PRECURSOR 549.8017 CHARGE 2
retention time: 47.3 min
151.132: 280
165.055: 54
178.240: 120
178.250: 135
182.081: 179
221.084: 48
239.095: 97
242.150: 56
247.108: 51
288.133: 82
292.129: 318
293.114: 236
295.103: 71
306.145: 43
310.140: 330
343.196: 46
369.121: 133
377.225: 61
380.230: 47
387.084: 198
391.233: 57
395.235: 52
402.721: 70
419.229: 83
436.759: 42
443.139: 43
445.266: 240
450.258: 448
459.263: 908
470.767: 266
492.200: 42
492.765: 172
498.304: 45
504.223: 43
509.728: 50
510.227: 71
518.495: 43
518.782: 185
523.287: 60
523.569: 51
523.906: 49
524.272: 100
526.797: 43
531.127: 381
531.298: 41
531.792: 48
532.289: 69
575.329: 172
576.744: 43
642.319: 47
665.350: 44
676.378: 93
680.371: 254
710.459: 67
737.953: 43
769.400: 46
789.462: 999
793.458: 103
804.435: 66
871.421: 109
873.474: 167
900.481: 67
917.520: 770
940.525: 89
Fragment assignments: 182.081 (y1); 242.150 (internal IQ); 288.133 (b3-H2O); 292.129 (y2-H2O); 293.114 (y2-NH3); 306.145 (b3); 310.140 (y2); 343.196 (internal TIQ); 391.233 (a4); 395.235 (b7²⁺); 419.229 (b4); 450.258 (b8-H2O²⁺); 459.263 (b8²⁺); 470.767 (y7²⁺); 524.272 (y4); 575.329 (b5); 676.378 (b6); 680.371 (y5); 789.462 (b7); 793.458 (y6); 917.520 (b8); 940.525 (y7)
Leading candidate: GTFIRTIQY
Est. probability: 0.99
Taxon: Homo sapiens
Observed mass: 1097.589 Da

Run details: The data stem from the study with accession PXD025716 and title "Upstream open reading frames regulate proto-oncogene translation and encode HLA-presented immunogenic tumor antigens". The sample comes from Homo sapiens. Experimental condition: material: CD34-enriched hematopoietic progenitor cells from mobilized blood; clinical group: benign (no hematological malignancy); extract: HLA class I peptides (W6/32 immunoaffinity); method: nano-LC-MS/MS, Orbitrap Fusion Lumos, CID, positive. Note that the peptides were measured with no protease digestion. The spectra were recorded with CID fragmentation.